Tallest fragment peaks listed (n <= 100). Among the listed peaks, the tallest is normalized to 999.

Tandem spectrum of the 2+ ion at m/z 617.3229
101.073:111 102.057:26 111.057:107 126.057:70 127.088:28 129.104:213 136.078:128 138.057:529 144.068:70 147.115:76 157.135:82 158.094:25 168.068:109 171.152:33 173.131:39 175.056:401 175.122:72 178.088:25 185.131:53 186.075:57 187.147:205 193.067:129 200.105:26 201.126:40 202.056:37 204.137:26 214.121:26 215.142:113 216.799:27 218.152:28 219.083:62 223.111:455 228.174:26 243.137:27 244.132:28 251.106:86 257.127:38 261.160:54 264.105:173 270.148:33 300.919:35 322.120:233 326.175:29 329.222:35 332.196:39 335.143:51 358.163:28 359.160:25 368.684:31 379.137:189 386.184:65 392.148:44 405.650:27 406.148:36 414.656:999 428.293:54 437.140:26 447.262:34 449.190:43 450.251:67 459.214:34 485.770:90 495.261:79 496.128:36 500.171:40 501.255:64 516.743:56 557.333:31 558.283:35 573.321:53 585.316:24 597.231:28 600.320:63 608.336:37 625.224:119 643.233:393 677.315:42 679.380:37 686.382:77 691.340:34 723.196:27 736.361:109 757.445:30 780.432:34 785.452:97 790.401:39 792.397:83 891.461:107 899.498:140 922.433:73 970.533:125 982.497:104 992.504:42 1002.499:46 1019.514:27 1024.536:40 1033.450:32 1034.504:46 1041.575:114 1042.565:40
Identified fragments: 147.115 -> y1 +K | 447.262 -> y4 +ATQ | 677.315 -> y6 +DD | 790.401 -> y7 +L | 891.461 -> y8 +T | 1019.514 -> y9 +Q | 215.142 -> b2 +TL | 557.333 -> b5 +QTL | 129.104 -> y1-H2O | 1002.499 -> y9-NH3 | 501.255 -> y9-H2O^2 | 558.283 -> y10-NH3^2 | 326.175 -> b3-NH3 | 187.147 -> a2 | 101.073 -> immonium Q
Peptide candidates:
- TLQTLDDATQK (long shot)

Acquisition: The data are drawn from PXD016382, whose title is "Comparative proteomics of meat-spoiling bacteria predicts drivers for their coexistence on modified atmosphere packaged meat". Sample details: material: bacterial cells; medium: meat simulation medium; time: exponential growth phase. The proteins underwent trypsin digestion. MS instrument: Q Exactive HF-X | fragmentation: HCD.